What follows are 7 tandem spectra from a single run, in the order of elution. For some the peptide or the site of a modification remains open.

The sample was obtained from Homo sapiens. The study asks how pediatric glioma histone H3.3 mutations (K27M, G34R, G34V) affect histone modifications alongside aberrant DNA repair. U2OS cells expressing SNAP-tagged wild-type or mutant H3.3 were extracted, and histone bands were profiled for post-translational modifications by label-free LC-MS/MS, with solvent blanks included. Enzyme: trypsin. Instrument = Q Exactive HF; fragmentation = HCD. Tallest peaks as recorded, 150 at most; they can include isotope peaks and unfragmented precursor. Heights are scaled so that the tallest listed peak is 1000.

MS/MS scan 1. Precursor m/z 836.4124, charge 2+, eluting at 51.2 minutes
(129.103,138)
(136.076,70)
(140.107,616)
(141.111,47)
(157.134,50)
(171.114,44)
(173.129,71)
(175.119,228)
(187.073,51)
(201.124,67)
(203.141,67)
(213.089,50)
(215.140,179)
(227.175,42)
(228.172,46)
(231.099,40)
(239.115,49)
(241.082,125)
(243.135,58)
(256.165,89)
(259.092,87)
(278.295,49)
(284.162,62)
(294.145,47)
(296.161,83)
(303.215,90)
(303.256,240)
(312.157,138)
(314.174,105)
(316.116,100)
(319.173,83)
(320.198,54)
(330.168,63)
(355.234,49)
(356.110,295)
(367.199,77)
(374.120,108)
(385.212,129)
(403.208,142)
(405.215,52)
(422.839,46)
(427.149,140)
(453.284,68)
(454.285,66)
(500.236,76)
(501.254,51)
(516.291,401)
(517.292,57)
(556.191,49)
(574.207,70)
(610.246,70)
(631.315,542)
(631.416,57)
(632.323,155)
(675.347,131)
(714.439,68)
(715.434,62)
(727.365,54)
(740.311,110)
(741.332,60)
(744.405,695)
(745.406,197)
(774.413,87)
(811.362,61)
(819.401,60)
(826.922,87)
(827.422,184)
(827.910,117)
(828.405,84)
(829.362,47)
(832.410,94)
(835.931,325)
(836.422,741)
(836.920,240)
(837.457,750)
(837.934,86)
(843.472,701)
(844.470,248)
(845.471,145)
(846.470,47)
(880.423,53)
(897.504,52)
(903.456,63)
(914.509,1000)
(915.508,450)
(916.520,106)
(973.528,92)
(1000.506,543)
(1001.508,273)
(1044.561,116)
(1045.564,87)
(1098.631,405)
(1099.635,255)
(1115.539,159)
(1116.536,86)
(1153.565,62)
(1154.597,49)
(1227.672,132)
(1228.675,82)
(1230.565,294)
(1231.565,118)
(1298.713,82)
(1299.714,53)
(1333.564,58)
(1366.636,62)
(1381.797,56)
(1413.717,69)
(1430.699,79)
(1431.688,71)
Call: EEDAEK[Propionyl]AVIDLNNR (probable)
Precursor error: -0.5 ppm
Marked peaks: 914.509 = y8, 836.422 = prec^2, 843.472 = y7, 744.405 = y6, 631.315 = y5, 915.508 = y8 isotope, 1098.631 = y9, 516.291 = y4, 356.110 = b3-H2O, 1099.635 = y9 isotope, 844.470 = y7 isotope, 836.920 = prec^2 isotope, 175.119 = y1, 745.406 = y6 isotope, 632.323 = y5 isotope, 845.471 = y7 2nd isotope, 403.208 = y3, 427.149 = b4-H2O, 1227.672 = y10, 385.212 = int(AEK[Propionyl]), 241.082 = b2-H2O, 827.910 = prec-NH3^2, 740.311 = b6-H2O, 374.120 = b3, 314.174 = int(EK[Propionyl]), 316.116 = int(EDA), 256.165 = int(K[Propionyl]A), 259.092 = b2, 828.405 = prec-NH3^2 isotope, 296.161 = int(EK[Propionyl]-H2O), 1298.713 = y11, 1228.675 = y10 isotope, 367.199 = int(AEK[Propionyl]-H2O), 500.236 = int(DAEK[Propionyl]), 574.207 = b5, 1366.636 = b12-NH3, 517.292 = y4 isotope, 1299.714 = y11 isotope, 187.073 = int(DA), 556.191 = b5-H2O, 355.234 = int(K[Propionyl]AV), 829.362 = b7, 846.470 = y7 3rd isotope, 228.172 = int(K[Propionyl]A-CO), 171.114 = int(AV), 231.099 = a2

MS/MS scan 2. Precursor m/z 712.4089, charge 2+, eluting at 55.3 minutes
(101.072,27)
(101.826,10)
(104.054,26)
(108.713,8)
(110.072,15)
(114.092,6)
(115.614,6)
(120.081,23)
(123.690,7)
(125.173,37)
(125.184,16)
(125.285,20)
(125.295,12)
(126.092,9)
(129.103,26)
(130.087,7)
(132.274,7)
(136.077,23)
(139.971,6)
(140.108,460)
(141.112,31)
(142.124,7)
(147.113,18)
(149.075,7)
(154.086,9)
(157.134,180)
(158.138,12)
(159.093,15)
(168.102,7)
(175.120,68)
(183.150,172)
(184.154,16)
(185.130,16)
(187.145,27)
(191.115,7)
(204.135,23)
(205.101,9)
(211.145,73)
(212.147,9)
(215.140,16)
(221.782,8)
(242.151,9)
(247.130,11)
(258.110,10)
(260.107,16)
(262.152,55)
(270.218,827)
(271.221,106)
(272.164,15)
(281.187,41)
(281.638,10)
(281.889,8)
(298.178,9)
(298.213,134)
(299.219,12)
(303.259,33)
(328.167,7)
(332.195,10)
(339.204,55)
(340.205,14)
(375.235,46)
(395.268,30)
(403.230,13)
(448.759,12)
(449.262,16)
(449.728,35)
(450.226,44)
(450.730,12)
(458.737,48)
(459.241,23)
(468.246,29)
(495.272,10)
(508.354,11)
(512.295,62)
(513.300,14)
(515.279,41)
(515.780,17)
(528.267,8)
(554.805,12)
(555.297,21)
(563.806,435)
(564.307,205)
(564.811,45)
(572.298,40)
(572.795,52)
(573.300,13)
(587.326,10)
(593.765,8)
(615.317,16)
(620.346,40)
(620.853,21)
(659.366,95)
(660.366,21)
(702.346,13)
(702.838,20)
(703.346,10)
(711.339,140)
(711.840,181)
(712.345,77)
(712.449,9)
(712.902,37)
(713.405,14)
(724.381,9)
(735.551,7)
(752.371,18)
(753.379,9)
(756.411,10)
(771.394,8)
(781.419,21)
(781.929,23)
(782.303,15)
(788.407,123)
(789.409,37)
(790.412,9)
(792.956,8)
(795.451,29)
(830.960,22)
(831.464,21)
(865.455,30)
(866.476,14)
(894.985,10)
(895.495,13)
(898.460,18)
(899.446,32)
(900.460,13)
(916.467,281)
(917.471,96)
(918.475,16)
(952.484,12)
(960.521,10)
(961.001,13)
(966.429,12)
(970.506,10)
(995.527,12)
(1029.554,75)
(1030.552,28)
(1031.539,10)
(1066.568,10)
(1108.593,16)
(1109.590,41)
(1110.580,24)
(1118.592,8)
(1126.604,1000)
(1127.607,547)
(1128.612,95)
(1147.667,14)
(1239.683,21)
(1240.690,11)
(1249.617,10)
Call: K[Propionyl]LPIQEFHLSR (probable)
Precursor error: +3.4 ppm
Marked peaks: 1126.604 = y9, 270.218 = a2, 1127.607 = y9 isotope, 563.806 = y9^2, 916.467 = y7, 564.307 = y9^2 isotope, 157.134 = a1, 183.150 = int(LP-CO), 298.213 = b2, 788.407 = y6, 271.221 = a2 isotope, 917.471 = y7 isotope, 659.366 = y5, 1128.612 = y9 2nd isotope, 1029.554 = y8, 211.145 = int(LP), 175.120 = y1, 512.295 = y4, 262.152 = y2, 339.204 = int(PIQ), 458.737 = y7^2, 375.235 = y3, 564.811 = y9^2 2nd isotope, 450.226 = y7-NH3^2, 515.279 = y8^2, 281.187 = b2-NH3, 620.346 = y10^2, 789.409 = y6 isotope, 449.728 = y7-H2O^2, 899.446 = y7-NH3, 395.268 = b3, 468.246 = int(PIQE), 1030.552 = y8 isotope, 101.072 = immonium Q, 120.081 = immonium F, 459.241 = y7^2 isotope, 660.366 = y5 isotope, 1239.683 = y10, 620.853 = y10^2 isotope, 555.297 = y9-NH3^2, 898.460 = y7-H2O, 752.371 = int(PIQEFH), 515.780 = y8^2 isotope, 184.154 = int(LP-CO) isotope, 615.317 = int(PIQEF), 918.475 = y7 2nd isotope, 1108.593 = y9-H2O, 110.072 = immonium H, 513.300 = y4 isotope, 340.205 = int(PIQ) isotope, 895.495 = b7-NH3, 158.138 = a1 isotope, 554.805 = y9-H2O^2, 450.730 = y7-NH3^2 isotope, 299.219 = b2 isotope, 508.354 = b4, 1240.690 = y10 isotope, 495.272 = y4-NH3, 258.110 = int(QE), 753.379 = int(PIQEFH) isotope, 790.412 = y6 2nd isotope, 242.151 = int(IQ), 212.147 = int(LP) isotope

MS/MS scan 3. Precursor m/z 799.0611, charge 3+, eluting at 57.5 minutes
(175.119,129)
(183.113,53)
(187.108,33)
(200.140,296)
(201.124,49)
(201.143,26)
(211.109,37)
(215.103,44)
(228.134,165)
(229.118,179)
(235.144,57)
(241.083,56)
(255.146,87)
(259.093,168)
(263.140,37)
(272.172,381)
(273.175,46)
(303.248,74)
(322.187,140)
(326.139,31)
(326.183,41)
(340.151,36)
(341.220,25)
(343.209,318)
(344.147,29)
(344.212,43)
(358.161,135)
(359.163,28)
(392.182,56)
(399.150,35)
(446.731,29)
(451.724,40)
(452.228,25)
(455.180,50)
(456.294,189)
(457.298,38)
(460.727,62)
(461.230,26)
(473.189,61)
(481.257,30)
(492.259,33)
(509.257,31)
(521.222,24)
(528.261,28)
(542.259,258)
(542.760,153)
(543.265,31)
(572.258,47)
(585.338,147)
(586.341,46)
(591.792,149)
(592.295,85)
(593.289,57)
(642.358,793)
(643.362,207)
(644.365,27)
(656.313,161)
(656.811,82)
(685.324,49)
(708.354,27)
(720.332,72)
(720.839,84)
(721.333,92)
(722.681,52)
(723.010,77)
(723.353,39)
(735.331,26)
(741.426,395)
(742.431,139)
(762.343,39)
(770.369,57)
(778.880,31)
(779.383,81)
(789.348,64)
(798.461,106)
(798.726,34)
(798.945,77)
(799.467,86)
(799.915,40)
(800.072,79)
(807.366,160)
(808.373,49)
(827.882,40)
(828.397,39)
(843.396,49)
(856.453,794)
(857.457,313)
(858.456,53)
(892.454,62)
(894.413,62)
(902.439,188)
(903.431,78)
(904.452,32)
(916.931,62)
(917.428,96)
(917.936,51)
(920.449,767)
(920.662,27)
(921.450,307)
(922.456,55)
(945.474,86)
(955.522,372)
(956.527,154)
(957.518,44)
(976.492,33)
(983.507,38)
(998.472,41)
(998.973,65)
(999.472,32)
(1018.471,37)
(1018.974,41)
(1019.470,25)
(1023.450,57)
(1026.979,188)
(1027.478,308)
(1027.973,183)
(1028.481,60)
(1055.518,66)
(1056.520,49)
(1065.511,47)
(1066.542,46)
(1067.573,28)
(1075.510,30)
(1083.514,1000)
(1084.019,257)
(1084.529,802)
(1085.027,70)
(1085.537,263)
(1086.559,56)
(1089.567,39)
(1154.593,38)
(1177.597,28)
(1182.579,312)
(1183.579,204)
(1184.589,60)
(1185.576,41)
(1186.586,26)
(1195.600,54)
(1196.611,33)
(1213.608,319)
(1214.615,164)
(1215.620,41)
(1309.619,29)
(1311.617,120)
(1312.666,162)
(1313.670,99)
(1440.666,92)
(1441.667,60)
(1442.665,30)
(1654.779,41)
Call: K[Propionyl]HPDADSLYVEEVDVGEIAPR (likely); else [Propionyl]-KHPDADSLYVEEVDVGEIAPR (unlikely)
Marked peaks, assuming the first: 1083.514 = b9, 856.453 = y8, 642.358 = y6, 920.449 = b8, 741.426 = y7, 272.172 = y2, 955.522 = y9, 1213.608 = y11, 343.209 = y3, 857.457 = y8 isotope, 1182.579 = b10, 921.450 = b8 isotope, 542.259 = b9^2, 643.362 = y6 isotope, 1183.579 = b10 isotope, 456.294 = y4, 902.439 = b8-H2O, 229.118 = int(VE), 259.093 = int(EE), 1214.615 = y11 isotope, 1312.666 = y12, 656.313 = b11^2, 807.366 = b7, 956.527 = y9 isotope, 542.760 = b9^2 isotope, 591.792 = b10^2, 585.338 = y5, 322.187 = b2, 742.431 = y7 isotope, 358.161 = int(VEE), 175.119 = y1, 1311.617 = b11, 1313.670 = y12 isotope, 1440.666 = b12, 255.146 = y2-NH3, 592.295 = b10^2 isotope, 720.839 = b12^2, 656.811 = b11^2 isotope, 903.431 = b8-NH3, 720.332 = b6, 1055.518 = a9, 789.348 = b7-H2O, 892.454 = a8, 460.727 = b8^2, 473.189 = int(EEVD), 1184.589 = b10 2nd isotope, 1441.667 = b12 isotope, 770.369 = b13^2, 235.144 = int(YV-CO), 241.083 = int(EE-H2O), 392.182 = int(YVE), 922.456 = b8 2nd isotope, 1195.600 = y11-H2O, 858.456 = y8 2nd isotope, 183.113 = int(SL-H2O), 1056.520 = a9 isotope, 808.373 = b7 isotope, 201.124 = int(SL), 1065.511 = b9-H2O, 586.341 = y5 isotope, 273.175 = y2 isotope, 215.103 = int(VD), 344.212 = y3 isotope, 326.183 = y3-NH3, 1215.620 = y11 2nd isotope, 1018.974 = b18-NH3^2 isotope, 451.724 = b8-H2O^2, 827.882 = b14^2, 457.298 = y4 isotope, 1018.471 = b18-NH3^2, 211.109 = int(VE-H2O), 263.140 = int(YV), 340.151 = int(VEE-H2O), 399.150 = int(PDAD), 1196.611 = y11-H2O isotope, 187.108 = int(VD-CO), 543.265 = b9^2 2nd isotope, 1442.665 = b12 2nd isotope, 344.147 = int(EVD), 359.163 = int(VEE) isotope, 644.365 = y6 2nd isotope, 461.230 = b8^2 isotope, 452.228 = b8-H2O^2 isotope, 1019.470 = b18-NH3^2 2nd isotope, 521.222 = int(YVEE)

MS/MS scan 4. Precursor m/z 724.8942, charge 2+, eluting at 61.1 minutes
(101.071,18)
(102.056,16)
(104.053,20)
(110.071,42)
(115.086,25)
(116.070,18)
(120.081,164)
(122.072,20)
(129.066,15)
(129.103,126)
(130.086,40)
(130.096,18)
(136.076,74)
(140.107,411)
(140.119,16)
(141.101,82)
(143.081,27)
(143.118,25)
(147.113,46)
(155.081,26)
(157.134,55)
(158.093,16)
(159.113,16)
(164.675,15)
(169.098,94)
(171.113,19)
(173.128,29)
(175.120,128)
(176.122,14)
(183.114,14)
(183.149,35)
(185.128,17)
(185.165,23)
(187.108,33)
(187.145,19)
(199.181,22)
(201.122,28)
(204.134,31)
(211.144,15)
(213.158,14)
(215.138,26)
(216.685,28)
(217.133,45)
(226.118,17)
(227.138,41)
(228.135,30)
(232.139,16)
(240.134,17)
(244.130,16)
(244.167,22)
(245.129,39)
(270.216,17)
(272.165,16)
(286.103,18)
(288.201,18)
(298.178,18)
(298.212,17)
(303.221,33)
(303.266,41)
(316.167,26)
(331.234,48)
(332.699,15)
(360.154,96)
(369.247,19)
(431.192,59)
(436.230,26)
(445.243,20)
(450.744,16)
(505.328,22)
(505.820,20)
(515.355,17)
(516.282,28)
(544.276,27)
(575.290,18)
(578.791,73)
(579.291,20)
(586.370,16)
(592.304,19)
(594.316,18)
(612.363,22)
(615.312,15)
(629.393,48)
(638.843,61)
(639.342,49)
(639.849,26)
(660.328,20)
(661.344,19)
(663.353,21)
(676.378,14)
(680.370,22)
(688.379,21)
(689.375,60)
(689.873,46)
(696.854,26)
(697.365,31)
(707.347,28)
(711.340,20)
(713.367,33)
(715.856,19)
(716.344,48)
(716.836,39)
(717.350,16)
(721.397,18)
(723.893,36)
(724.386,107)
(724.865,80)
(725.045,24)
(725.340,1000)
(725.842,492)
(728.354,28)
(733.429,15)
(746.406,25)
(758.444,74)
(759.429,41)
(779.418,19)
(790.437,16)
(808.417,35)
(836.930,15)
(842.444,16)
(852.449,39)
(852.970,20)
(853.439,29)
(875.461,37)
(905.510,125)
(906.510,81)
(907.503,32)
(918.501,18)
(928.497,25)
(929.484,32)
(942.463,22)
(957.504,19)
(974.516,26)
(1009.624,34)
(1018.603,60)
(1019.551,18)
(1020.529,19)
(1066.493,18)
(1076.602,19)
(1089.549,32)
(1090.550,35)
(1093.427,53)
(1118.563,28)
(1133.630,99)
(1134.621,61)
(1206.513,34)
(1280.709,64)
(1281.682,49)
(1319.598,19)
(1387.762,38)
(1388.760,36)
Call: APFDLFENK[Propionyl]K[Propionyl]K (probable)
Precursor error: +1.9 ppm
Marked peaks: 120.081 = immonium F, 129.103 = y1-H2O, 905.510 = y6, 1133.630 = y8, 360.154 = int(PFD), 169.098 = b2, 141.101 = a2, 906.510 = y6 isotope, 758.444 = y5, 1280.709 = y9, 689.375 = y10^2, 1018.603 = y7, 431.192 = b4, 629.393 = y4, 331.234 = y2, 689.873 = y10^2 isotope, 147.113 = y1, 130.086 = y1-NH3, 516.282 = a5, 1118.563 = b9, 544.276 = b5, 316.167 = b3, 612.363 = y4-NH3, 680.370 = y10-H2O^2, 515.355 = y3, 102.056 = immonium E

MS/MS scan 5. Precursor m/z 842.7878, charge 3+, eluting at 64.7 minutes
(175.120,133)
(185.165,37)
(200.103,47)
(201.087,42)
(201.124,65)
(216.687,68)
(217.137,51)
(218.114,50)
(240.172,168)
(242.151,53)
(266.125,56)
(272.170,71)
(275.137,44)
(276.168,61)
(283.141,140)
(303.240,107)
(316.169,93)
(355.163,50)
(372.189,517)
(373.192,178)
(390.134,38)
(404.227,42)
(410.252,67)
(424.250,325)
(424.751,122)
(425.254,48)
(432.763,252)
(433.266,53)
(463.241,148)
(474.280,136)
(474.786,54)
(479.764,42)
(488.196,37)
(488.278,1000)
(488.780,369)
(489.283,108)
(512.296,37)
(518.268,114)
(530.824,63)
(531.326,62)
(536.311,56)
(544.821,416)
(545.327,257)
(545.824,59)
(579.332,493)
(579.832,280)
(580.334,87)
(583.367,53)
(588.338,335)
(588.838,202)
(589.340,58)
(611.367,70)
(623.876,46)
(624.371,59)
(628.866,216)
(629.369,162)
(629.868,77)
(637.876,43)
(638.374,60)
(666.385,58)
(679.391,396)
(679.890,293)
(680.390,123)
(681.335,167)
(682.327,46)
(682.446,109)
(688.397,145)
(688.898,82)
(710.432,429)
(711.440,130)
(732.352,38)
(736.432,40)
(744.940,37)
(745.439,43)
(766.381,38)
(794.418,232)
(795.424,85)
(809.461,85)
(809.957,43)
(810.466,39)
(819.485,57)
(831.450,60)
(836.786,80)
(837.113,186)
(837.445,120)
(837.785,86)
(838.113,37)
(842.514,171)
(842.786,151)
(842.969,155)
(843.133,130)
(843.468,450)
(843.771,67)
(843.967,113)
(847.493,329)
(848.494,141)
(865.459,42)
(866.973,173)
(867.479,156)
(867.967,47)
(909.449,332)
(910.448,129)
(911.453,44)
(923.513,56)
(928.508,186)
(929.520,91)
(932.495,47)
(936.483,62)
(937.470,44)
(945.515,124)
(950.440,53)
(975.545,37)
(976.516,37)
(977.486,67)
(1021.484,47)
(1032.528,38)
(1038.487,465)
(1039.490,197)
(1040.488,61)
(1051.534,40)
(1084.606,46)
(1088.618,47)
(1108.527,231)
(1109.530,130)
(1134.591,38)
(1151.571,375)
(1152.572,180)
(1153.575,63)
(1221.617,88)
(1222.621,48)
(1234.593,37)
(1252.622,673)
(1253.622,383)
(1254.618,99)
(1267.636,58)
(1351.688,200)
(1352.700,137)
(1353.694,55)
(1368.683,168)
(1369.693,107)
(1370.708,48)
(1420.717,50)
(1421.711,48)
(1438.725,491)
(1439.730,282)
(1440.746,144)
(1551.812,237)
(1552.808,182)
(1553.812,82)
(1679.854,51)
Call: RGK[Propionyl]NVVHQLSVTLEDLYNGATR (probable)
Precursor error: +2.6 ppm
Marked peaks: 488.278 = b8^2, 1252.622 = y11, 579.332 = b10-H2O^2, 1438.725 = y13, 1038.487 = y9, 710.432 = b6, 544.821 = b9^2, 679.391 = b12-H2O^2, 1253.622 = y11 isotope, 1151.571 = y10, 488.780 = b8^2 isotope, 588.338 = b10^2, 909.449 = y8, 847.493 = b7, 424.250 = b7^2, 679.890 = b12-H2O^2 isotope, 1439.730 = y13 isotope, 579.832 = b10-H2O^2 isotope, 545.327 = b9^2 isotope, 1551.812 = y14, 794.418 = y7, 628.866 = b11-H2O^2, 588.838 = b10^2 isotope, 1351.688 = y12, 1039.490 = y9 isotope, 837.113 = prec-NH3^3, 1552.808 = y14 isotope, 1152.572 = y10 isotope, 866.973 = b15^2, 681.335 = y6, 629.369 = b11-H2O^2 isotope, 867.479 = b15^2 isotope, 842.786 = prec^3, 688.397 = b12^2, 848.494 = b7 isotope, 1352.700 = y12 isotope, 175.120 = y1, 711.440 = b6 isotope, 910.448 = y8 isotope, 680.390 = b12-H2O^2 2nd isotope, 424.751 = b7^2 isotope, 837.445 = prec-NH3^3 isotope, 518.268 = y5, 489.283 = b8^2 2nd isotope, 1254.618 = y11 2nd isotope, 580.334 = b10-H2O^2 2nd isotope, 837.785 = prec-NH3^3 2nd isotope, 795.424 = y7 isotope, 809.461 = b14^2, 1553.812 = y14 2nd isotope, 688.898 = b12^2 isotope, 836.786 = prec-H2O^3, 629.868 = b11-H2O^2 2nd isotope, 611.367 = b5, 201.124 = int(LS), 1153.575 = y10 2nd isotope, 276.168 = y2, 1040.488 = y9 2nd isotope, 638.374 = b11^2 isotope, 545.824 = b9^2 2nd isotope, 589.340 = b10^2 2nd isotope, 266.125 = int(HQ), 536.311 = b9-NH3^2, 923.513 = b16^2, 1353.694 = y12 2nd isotope, 583.367 = a5, 242.151 = int(GK[Propionyl]), 1679.854 = y15, 1420.717 = y13-H2O, 1421.711 = y13-H2O isotope, 425.254 = b7^2 2nd isotope, 911.453 = y8 2nd isotope, 637.876 = b11^2, 809.957 = b14^2 isotope, 745.439 = b13^2 isotope, 404.227 = y4, 479.764 = b8-NH3^2, 736.432 = b13-NH3^2, 838.113 = prec-NH3^3 3rd isotope, 512.296 = b4, 975.545 = b8, 744.940 = b13^2

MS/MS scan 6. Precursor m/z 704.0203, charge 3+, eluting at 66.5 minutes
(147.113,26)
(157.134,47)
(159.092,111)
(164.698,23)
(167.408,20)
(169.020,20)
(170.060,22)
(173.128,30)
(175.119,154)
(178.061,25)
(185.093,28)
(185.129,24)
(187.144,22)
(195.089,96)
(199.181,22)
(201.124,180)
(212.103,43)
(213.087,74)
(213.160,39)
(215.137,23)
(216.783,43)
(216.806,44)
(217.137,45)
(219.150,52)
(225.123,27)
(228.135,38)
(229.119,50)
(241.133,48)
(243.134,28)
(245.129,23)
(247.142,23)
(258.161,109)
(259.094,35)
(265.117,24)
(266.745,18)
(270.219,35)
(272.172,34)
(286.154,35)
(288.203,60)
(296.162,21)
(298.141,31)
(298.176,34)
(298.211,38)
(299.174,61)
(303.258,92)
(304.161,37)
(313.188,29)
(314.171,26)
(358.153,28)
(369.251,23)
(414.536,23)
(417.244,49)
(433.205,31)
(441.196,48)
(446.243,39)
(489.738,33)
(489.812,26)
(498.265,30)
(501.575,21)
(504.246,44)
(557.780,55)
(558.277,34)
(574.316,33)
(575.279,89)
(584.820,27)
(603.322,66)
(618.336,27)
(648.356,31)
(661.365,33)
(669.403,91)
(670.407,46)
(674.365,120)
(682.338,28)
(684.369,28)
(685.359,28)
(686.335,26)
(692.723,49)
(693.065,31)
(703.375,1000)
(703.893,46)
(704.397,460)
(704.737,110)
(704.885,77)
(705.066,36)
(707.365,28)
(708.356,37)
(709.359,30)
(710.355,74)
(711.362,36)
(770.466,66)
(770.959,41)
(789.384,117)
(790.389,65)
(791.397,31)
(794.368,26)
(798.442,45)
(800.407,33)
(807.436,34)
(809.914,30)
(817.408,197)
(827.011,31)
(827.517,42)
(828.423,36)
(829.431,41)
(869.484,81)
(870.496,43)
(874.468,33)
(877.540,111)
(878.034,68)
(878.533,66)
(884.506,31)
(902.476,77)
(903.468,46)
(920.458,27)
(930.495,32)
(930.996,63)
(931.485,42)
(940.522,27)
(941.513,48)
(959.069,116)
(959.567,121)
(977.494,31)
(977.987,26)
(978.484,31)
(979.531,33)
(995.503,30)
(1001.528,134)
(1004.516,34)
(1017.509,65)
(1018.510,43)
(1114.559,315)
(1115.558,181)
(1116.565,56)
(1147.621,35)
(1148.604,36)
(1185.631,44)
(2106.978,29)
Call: WVTYFNK[Propionyl]PDIDAWELR as its M+1 isotope (probable)
Marked peaks: 1114.559 = y9, 1115.558 = y9 isotope, 175.119 = y1, 674.365 = y5, 789.384 = y6, 159.092 = immonium W, 258.161 = a2, 902.476 = y7, 603.322 = y4, 1017.509 = y8, 790.389 = y6 isotope, 288.203 = y2, 1116.565 = y9 2nd isotope, 557.780 = y9^2, 417.244 = y3, 441.196 = int(PDID), 1018.510 = y8 isotope, 446.243 = int(FNK[Propionyl]), 286.154 = b2, 558.277 = y9^2 isotope, 489.738 = b7-NH3^2, 977.494 = b7-H2O, 791.397 = y6 2nd isotope, 995.503 = b7

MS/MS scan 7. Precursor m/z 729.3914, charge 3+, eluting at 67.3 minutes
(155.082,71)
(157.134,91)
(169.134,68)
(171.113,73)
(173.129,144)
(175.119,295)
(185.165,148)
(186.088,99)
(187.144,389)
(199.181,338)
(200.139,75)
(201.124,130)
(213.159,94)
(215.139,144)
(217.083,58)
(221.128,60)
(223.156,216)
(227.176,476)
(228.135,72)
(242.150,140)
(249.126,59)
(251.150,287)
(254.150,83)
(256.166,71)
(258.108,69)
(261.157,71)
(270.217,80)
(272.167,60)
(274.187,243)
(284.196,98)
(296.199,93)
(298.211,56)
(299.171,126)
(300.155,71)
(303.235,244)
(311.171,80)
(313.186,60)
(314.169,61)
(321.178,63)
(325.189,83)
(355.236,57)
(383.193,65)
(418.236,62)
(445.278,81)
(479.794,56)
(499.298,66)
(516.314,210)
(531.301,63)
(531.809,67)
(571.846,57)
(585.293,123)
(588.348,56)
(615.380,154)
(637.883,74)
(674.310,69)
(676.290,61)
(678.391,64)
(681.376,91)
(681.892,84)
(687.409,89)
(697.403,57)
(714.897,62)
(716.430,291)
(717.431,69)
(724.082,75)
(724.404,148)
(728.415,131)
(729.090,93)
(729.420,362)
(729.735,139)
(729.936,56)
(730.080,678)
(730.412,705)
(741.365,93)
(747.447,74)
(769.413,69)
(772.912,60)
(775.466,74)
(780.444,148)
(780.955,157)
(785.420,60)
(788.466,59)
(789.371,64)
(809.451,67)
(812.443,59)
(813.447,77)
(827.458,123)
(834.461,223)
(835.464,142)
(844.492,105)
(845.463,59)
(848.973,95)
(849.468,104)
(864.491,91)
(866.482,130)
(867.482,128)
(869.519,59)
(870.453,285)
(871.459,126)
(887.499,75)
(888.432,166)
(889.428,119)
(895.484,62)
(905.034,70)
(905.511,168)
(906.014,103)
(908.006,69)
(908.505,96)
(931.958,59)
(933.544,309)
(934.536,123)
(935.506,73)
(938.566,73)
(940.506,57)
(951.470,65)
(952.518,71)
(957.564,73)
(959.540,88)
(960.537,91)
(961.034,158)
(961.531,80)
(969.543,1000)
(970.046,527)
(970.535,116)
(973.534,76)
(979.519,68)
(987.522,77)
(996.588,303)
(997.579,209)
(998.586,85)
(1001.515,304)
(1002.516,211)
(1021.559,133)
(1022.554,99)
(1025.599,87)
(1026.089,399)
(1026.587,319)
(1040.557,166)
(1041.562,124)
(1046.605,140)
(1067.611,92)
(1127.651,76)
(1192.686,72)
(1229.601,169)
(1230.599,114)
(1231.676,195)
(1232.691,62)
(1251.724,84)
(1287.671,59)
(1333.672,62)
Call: VLDFEHFLPMLQTVAK[Propionyl]NK (possible); else VLDFEHFLPMLQTVAKNK[Propionyl] (unlikely)
Marked peaks, assuming the first: 1001.515 = b8, 716.430 = y6, 1002.516 = b8 isotope, 516.314 = y4, 1229.601 = b10, 888.432 = b7, 615.380 = y5, 185.165 = a2, 827.458 = y7-NH3, 1230.599 = b10 isotope, 844.492 = y7, 213.159 = b2, 741.365 = b6, 445.278 = y3, 987.522 = y16^2, 957.564 = y8, 261.157 = y2, 717.431 = y6 isotope, 714.897 = y12-NH3^2